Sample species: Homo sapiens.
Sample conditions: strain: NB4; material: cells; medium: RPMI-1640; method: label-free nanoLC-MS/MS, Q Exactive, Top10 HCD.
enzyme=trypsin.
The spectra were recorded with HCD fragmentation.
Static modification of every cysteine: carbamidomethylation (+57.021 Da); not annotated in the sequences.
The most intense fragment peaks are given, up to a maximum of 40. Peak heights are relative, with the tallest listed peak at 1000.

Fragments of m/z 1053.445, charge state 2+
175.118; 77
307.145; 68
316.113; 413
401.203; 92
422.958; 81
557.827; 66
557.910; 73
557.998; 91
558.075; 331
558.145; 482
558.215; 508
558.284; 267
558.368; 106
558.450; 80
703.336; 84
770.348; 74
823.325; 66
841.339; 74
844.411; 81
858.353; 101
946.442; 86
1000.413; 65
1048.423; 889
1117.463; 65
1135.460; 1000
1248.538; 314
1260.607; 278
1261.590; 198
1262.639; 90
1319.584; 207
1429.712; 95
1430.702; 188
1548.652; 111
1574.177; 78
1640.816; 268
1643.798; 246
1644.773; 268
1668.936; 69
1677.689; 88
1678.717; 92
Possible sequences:
1) AEDIENDALSPEEQEECK, good
PTMs: only the fixed ones | Molecular formula: C84H132N22O39S | Calculated mass: 2104.8743 Da | Share of listed intensity explained: 41% | Bond coverage: 8 of 17 | Source protein: E3 SUMO-protein ligase RanBP2 (RANBP2, P49792) | Precursor neutral mass: 2104.875 Da | Residues whose order the peaks leave open: A1-D3, N6-D7, P11-E16, C17-K18
Matched peaks:
- y2, 307.145
- b3, 316.113
- b8, 858.353
- y8, 1048.423
- y9-H2O, 1117.463
- y9, 1135.460
- y10, 1248.538
- y11, 1319.584
- y13, 1548.652
- y14, 1677.689